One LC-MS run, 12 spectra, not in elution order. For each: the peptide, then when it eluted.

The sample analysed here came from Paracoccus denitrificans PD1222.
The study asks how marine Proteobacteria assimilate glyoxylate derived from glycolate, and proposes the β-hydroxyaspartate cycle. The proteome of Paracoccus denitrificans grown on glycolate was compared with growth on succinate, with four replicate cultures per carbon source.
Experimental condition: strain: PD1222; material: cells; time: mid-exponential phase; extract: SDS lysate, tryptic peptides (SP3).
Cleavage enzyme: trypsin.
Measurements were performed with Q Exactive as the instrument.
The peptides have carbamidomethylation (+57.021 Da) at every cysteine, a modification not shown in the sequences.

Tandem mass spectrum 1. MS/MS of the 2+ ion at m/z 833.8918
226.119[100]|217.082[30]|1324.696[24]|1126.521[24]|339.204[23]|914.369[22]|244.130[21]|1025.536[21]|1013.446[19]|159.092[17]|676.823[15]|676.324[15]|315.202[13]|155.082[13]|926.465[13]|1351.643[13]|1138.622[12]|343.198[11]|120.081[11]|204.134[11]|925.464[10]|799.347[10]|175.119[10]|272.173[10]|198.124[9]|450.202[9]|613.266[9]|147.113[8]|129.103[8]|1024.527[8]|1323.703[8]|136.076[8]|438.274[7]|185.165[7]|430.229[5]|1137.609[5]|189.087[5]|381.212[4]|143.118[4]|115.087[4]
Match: TDVPQIVDWYMDGK (confident, 99%)
Peak assignments:
129.10,y1-H2O
136.08,Imm-Y
147.11,y1
159.09,Imm-W
189.09,a2
204.13,y2
217.08,b2
339.20,internal PQI
438.27,internal VPQI
450.20,y4
613.27,y5
676.32,y11^2
676.82,y11^2 isotope
799.35,y6
914.37,y7
1013.45,y8
1126.52,y9
1351.64,y11
Apparently also in the isolation window: ATAVWLVDNTTLSFK, charge 2, m/z 833.44; its peaks: b3 244.13, b4 343.20, y3 381.21, y8 925.46, y9 1024.53, y11 1323.70
Recorded at 103.1 min

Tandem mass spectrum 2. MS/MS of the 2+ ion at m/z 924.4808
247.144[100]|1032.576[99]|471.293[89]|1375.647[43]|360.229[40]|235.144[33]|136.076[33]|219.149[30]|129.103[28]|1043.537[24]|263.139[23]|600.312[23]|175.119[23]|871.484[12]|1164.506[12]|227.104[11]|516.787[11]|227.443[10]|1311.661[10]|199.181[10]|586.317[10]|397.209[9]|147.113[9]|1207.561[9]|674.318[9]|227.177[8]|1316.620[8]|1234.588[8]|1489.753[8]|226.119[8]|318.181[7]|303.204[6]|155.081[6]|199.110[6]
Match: FVILGGAM(ox)GDTALDPAGVK (confident, 99%)
Peak assignments:
129.10,y1-H2O
147.11,y1
199.18,internal IL-CO
219.15,a2
226.12,internal PAG
227.18,internal IL
247.14,b2
303.20,y3
360.23,b3
397.21,internal ALDP
471.29,y5
586.32,y6
871.48,y9
1043.54,y11
1311.66,y15-CH4SO
1375.65,y15
Recorded at 97.4 min

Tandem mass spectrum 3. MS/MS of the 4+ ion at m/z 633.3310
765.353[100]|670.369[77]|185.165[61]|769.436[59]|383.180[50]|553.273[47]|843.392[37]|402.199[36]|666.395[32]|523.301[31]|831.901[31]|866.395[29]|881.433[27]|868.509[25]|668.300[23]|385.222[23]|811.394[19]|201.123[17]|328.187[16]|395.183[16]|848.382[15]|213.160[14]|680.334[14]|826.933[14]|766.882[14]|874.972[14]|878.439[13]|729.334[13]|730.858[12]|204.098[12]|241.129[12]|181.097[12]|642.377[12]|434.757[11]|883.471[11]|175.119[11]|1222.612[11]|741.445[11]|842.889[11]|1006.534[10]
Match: TRPPAFVVMATHTDKLPDSYQR (probable, 90%)
Peak assignments:
175.12,y1
241.13,b2-NH3
383.18,y6^2
385.22,b7^2
434.76,b8^2
523.30,b5
553.27,y4
642.38,a6
668.30,y5
670.37,b6
680.33,y11^2
730.86,y12^2
741.45,a7
765.35,y6
769.44,b7
826.93,b15^2
831.90,y14^2
868.51,b8
878.44,y7
881.43,y15^2
883.47,b16^2
1006.53,y8
1222.61,y10
Recorded at 61.9 min

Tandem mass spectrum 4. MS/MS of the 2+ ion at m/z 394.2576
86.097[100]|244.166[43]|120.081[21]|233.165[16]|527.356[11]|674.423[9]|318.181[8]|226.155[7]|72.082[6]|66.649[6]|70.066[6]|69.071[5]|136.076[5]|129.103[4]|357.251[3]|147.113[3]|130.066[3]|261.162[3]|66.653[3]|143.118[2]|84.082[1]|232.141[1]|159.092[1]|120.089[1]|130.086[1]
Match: IFGLLPK (confident, 99%)
Peak assignments:
70.07,Imm-P
84.08,Imm-K-NH3
86.10,Imm-L/I
120.08,Imm-F
129.10,y1-H2O
130.09,y1-NH3
147.11,y1
226.16,y2-H2O
233.17,a2
244.17,y2
261.16,b2
318.18,b3
357.25,y3
527.36,y5
674.42,y6
Recorded at 73.5 min

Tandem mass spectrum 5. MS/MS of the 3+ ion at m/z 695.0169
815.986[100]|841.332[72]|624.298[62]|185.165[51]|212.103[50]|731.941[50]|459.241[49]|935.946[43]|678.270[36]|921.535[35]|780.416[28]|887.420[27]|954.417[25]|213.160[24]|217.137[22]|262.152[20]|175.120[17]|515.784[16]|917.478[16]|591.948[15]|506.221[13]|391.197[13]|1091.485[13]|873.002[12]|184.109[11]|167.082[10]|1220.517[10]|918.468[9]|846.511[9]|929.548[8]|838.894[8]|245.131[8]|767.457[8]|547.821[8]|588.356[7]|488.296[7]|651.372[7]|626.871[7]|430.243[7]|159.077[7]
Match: IVPPTELLEHLYGDDESR (confident, 99%)
Peak assignments:
175.12,y1
185.17,a2
213.16,b2
262.15,y2
391.20,y3
506.22,y4
591.95,y15^3
624.30,y16^3
651.37,internal PPTELL
678.27,y6
780.42,b14-H2O^2
838.89,y14^2
841.33,y7
887.42,y15^2
935.95,y16^2
954.42,y8
1091.49,y9
1220.52,y10
Recorded at 102.8 min

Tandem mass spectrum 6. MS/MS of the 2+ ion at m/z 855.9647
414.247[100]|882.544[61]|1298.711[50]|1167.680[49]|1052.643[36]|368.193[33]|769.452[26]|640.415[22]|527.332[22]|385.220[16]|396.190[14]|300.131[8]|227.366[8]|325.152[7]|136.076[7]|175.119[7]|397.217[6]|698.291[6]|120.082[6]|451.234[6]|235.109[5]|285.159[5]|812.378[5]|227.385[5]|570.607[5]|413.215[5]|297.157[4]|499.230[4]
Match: AGNGLMDGILELIPAAR (confident, 99%)
Peak assignments:
175.12,y1
285.16,internal NGL
300.13,b4
385.22,a5
396.19,b5-NH3
397.22,y4-NH3
413.22,b5
414.25,y4
527.33,y5
640.42,y6
698.29,b8-H2O
769.45,y7
882.54,y8
1052.64,y10
1167.68,y11
1298.71,y12
Recorded at 135.8 min

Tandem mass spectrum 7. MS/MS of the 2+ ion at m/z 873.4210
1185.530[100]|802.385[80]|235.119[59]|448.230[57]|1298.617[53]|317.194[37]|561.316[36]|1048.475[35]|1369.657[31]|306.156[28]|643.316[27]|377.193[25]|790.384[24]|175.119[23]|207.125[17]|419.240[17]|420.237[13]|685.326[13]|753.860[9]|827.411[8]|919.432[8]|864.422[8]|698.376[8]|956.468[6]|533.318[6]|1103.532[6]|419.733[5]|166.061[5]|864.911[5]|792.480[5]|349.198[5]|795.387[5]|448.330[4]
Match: AAPHAIHEEFPNDAAR (confident, 99%)
Peak assignments:
175.12,y1
207.13,internal PH-CO
235.12,internal PH
306.16,internal APH
317.19,y3
349.20,a4
377.19,b4
419.24,internal PHAI
420.24,a5
448.23,b5
533.32,a6
561.32,b6
643.32,y6
685.33,y12^2
698.38,b7
753.86,y13^2
790.38,y7
802.39,y14^2
827.41,b8
864.42,p-H2O^2
864.91,p-NH3^2
919.43,y8
956.47,b9
1048.48,y9
1103.53,b10
1185.53,y10
1298.62,y11
1369.66,y12
Recorded at 24.7 min

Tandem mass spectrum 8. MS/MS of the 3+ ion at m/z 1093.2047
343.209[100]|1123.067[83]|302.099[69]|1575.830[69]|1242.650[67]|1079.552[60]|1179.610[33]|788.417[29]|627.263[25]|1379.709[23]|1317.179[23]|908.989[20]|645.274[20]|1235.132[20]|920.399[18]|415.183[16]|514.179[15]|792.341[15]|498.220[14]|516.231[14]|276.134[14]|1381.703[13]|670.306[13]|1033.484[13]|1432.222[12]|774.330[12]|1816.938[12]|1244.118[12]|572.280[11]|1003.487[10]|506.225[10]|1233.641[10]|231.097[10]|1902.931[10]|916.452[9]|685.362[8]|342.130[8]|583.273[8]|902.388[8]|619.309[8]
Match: DGEITEFQISPEDAGLPVHPFEAILGGDPAR (confident, 99%)
Peak assignments:
231.10,internal TE
276.13,internal FQ
302.10,b3
342.13,internal PED
343.21,y3
415.18,b4
498.22,b5-H2O
506.23,internal TEFQ
516.23,b5
572.28,y6
583.27,internal PEDAGL
627.26,b6-H2O
645.27,b6
685.36,y7
774.33,b7-H2O
788.42,y15^2
792.34,b7
902.39,b8-H2O
908.99,y18^2
920.40,b8
1033.48,b9
1079.55,y21^2
1123.07,y22^2
1179.61,y23^2
1235.13,y24-NH3^2
1242.65,y12
1317.18,y25^2
1379.71,y13
1381.70,y26^2
1432.22,y27^2
1575.83,y15
Recorded at 125.5 min

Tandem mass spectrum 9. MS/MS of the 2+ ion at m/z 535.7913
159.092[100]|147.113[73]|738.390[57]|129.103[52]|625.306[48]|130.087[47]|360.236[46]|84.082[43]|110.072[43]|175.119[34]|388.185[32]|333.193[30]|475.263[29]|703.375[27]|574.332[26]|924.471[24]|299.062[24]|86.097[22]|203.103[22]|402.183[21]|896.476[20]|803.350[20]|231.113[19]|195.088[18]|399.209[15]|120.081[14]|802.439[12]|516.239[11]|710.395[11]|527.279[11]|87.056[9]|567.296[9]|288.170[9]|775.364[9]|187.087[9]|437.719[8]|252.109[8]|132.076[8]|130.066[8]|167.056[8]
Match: NQRPELWK (confident, 99%)
Peak assignments:
84.08,Imm-K-NH3
86.10,Imm-L/I
87.06,a1
129.10,y1-H2O
130.09,y1-NH3
147.11,y1
159.09,Imm-W
333.19,y2
399.21,b3
527.28,p-NH3^2
625.31,b5
710.40,a6
738.39,b6
896.48,a7
924.47,b7
Recorded at 26.2 min

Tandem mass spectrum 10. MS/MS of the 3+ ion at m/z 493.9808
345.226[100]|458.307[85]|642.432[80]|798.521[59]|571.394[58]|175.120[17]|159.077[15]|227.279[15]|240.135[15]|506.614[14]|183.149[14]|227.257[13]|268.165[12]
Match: ASVLTPIGVALIGLR (confident, 99%)
Peak assignments:
159.08,b2
175.12,y1
240.14,b3-H2O
268.17,internal PIG
345.23,y3
458.31,y4
571.39,y5
642.43,y6
798.52,y8
Recorded at 126.2 min

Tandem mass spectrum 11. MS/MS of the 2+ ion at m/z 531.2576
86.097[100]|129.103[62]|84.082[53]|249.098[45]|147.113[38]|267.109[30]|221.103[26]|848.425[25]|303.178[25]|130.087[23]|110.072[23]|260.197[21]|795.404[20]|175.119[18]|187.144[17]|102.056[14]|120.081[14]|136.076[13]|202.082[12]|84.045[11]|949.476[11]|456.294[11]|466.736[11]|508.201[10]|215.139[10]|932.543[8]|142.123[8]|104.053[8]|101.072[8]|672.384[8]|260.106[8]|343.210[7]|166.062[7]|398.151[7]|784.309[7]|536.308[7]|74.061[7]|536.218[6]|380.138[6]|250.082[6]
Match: EHMQFEIK (confident, 99%)
Peak assignments:
84.05,Imm-E-H2O
84.08,Imm-K-NH3
86.10,Imm-L/I
101.07,Imm-Q
102.06,a1
104.05,Imm-M
110.07,Imm-H
120.08,Imm-F
129.10,y1-H2O
130.09,y1-NH3
147.11,y1
249.10,b2-H2O
260.11,internal MQ
260.20,y2
267.11,b2
380.14,b3-H2O
398.15,b3
466.74,y7^2
508.20,b4-H2O
536.22,internal MQFE
536.31,y4
784.31,b6-H2O
795.40,y6
Apparently also in the isolation window: ITGGYDLPAR, charge 2, m/z 531.78; its peaks: y1 175.12, b2 215.14, y3 343.21, y4 456.29, y8 848.43, y9 949.48
Recorded at 36.4 min

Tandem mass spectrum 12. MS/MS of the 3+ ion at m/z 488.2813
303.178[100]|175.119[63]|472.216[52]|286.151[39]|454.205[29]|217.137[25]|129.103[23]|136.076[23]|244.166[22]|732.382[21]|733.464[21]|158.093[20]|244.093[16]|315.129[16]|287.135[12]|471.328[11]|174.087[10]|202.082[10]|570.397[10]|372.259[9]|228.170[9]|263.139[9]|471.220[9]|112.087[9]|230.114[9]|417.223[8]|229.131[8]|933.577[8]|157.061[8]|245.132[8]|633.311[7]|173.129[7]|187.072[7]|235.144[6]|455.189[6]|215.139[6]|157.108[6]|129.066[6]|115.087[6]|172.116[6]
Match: NSVTQSIYVVKPK (confident, 99%)
Peak assignments:
129.10,y1-H2O
136.08,Imm-Y
174.09,a2
202.08,b2
244.17,y2
372.26,y3
471.33,y4
570.40,y5
733.46,y6
933.58,y8
Recorded at 41.7 min